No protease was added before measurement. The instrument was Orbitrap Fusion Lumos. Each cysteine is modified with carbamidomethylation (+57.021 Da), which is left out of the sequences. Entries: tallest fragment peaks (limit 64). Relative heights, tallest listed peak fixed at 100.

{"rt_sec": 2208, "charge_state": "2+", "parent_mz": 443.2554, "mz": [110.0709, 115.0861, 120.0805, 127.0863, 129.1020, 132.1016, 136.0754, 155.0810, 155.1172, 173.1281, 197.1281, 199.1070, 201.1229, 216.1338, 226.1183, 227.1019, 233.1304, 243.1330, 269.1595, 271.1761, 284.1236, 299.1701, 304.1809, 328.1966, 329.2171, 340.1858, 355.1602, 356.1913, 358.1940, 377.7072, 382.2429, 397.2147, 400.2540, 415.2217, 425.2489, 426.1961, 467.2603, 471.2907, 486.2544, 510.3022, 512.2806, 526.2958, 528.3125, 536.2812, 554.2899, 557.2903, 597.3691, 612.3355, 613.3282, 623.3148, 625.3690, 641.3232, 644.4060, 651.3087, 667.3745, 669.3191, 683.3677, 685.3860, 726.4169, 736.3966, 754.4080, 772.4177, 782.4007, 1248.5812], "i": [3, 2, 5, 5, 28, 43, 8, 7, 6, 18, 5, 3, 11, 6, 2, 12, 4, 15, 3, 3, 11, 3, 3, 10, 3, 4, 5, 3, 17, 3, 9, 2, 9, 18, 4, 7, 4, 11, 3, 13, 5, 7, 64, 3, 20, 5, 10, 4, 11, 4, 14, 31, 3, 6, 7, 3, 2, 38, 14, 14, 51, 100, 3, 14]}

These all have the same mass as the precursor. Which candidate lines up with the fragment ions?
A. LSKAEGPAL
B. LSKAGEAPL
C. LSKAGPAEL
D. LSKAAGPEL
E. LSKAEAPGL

LSKAAGPEL, candidate D.

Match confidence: 0.99
Assigned peaks:
internal GP-CO: 127.09
y1: 132.10
internal GP: 155.08
a2: 173.13
internal PE-CO: 199.11
b2: 201.12
internal SK: 216.13
internal AGP: 226.12
internal PE: 227.10
y2-H2O: 243.13
internal KAA: 271.18
internal GPE: 284.12
b7-H2O²⁺: 304.18
internal KAAG: 328.20
b3: 329.22
y3-H2O: 340.19
internal AGPE: 355.16
y3: 358.19
b8²⁺: 377.71
b4-H2O: 382.24
b4: 400.25
y4: 415.22
b5: 471.29
y5: 486.25
b6-H2O: 510.30
b6: 528.31
y6: 557.29
a7: 597.37
b7: 625.37
y7-H2O: 667.37
y7: 685.39
a8: 726.42
b8-H2O: 736.40
b8: 754.41
y8: 772.42